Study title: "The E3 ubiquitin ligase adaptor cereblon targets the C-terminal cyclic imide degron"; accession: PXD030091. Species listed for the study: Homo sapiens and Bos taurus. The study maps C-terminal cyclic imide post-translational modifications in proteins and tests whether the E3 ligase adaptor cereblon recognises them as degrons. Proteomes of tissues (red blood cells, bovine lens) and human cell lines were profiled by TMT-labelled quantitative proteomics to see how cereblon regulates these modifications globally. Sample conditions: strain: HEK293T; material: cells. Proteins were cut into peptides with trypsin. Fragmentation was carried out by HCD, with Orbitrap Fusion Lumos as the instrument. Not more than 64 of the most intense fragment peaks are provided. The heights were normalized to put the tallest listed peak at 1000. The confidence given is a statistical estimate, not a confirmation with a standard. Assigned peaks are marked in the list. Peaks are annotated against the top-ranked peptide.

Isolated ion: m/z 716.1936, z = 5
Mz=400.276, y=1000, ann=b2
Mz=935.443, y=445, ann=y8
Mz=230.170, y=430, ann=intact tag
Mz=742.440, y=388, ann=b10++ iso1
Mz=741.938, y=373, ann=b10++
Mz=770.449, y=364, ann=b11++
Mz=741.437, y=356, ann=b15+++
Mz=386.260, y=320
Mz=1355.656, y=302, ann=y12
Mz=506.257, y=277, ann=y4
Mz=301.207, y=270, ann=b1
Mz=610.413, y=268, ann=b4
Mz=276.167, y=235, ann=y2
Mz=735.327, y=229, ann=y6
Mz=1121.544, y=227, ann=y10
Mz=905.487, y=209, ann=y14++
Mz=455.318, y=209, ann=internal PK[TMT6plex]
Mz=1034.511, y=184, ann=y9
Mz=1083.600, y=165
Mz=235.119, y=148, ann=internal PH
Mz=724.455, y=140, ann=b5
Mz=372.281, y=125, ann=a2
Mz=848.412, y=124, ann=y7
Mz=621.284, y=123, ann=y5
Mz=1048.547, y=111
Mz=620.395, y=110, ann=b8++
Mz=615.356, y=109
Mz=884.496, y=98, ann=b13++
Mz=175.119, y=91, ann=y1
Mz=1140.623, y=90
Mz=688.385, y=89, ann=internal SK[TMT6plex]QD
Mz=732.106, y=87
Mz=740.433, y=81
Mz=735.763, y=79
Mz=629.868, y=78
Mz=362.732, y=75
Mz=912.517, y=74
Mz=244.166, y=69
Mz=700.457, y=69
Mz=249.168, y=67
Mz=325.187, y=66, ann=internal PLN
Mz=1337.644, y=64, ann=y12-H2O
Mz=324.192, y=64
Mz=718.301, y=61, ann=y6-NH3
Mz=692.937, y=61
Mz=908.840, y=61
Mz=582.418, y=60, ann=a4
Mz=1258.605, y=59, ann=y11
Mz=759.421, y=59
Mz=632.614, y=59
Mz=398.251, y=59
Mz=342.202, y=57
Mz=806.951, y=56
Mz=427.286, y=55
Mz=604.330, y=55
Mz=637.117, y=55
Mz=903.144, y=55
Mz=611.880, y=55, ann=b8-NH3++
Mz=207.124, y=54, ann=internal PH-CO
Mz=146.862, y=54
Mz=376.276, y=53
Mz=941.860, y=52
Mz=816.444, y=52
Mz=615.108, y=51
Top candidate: [TMT6plex]-AVPLNASK[TMT6plex]QDGPMPK[TMT6plex]PHSVSLNDTETR - very high
Molecular formula: C146[13C]12H261N40[15N]3O48S
Theoretical neutral mass: 3575.9339 Da
Mass error: -0.6 ppm
Matched intensity: 75%
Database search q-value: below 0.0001
From protein: Vesicle-associated membrane protein-associated protein A (VAPA, Q9P0L0)
Protein positions: 147-173
Measured neutral mass: 3575.932 Da
Residues whose order the peaks leave open: P3-L4, A6-K8, Q9-D10, P12-M13, P14-K15, T24-E25